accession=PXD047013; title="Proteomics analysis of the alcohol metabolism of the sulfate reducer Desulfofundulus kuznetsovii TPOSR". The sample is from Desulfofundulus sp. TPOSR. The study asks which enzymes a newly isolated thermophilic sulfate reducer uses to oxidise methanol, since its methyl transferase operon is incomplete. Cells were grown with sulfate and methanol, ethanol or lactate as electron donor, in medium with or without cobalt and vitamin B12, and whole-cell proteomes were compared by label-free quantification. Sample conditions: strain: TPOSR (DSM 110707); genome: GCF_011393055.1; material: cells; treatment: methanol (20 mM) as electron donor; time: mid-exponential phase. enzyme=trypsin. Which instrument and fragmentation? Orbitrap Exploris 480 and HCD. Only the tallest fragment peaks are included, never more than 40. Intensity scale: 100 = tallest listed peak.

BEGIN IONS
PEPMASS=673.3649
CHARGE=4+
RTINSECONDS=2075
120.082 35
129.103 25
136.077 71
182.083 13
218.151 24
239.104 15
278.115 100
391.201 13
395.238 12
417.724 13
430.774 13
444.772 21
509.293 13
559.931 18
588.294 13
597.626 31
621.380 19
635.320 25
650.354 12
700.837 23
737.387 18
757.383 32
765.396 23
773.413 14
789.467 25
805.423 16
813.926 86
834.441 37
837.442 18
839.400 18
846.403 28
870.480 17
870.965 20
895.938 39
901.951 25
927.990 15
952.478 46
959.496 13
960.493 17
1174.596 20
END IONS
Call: IKHEIPAVEELEKGPWPSFVADAK
Probability: 90%
Modified residues: none; Source protein: Dissimilatory sulfite reductase alpha subunit (SAMN02745219_00872, A0A1M6D9M2); Neutral mass: 2689.430 Da
Ions assigned:
ion	m/z
imm F	120.082
y1-H2O+	129.103
y2+	218.151
b7++	395.238
y8++	417.724
b8++	444.772
b9++	509.293
b5+	621.380
y6+	650.354
y7+	737.387
b7+	789.467
y8+	834.441
y15++	837.442
y16++	901.951
y11+	1174.596